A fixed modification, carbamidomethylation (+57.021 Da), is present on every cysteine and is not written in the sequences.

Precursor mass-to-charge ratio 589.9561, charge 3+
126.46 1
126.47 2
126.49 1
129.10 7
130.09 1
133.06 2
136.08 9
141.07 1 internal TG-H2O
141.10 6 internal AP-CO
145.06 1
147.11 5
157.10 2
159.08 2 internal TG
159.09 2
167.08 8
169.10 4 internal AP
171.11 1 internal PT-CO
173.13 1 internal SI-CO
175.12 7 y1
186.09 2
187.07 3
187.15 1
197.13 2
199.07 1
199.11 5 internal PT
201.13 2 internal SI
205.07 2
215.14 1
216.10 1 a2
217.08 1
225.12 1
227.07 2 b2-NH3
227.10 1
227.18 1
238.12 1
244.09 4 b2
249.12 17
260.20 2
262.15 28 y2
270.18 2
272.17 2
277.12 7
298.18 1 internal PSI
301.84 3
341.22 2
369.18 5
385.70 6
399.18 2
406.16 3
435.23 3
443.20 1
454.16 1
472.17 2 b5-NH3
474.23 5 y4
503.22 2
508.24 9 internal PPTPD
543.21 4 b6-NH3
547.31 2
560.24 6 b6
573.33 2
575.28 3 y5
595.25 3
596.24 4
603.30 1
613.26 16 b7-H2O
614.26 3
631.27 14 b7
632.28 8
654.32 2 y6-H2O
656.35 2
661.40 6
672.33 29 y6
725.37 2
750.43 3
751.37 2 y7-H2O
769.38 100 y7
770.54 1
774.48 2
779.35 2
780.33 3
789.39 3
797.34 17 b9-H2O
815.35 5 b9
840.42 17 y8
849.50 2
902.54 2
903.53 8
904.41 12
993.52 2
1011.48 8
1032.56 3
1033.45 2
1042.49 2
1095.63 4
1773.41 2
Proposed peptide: QDSTGAAPSIAPPTPDSR [99%]
Elemental formula: C73H118N22O29
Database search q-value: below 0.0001
Protein match: Calcium-transporting ATPase (SMACR_03383, A0A8S8ZPZ8)
Location: 1330-1347

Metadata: This sample is of Sordaria macrospora origin. Experimental condition: strain: R19027 (wild type); genotype: wild type; genome: PRJNA391581; material: mycelium; time: 7 days; medium: BMM liquid medium; method: trypsin digestion, pH 8. Proteolysis: trypsin.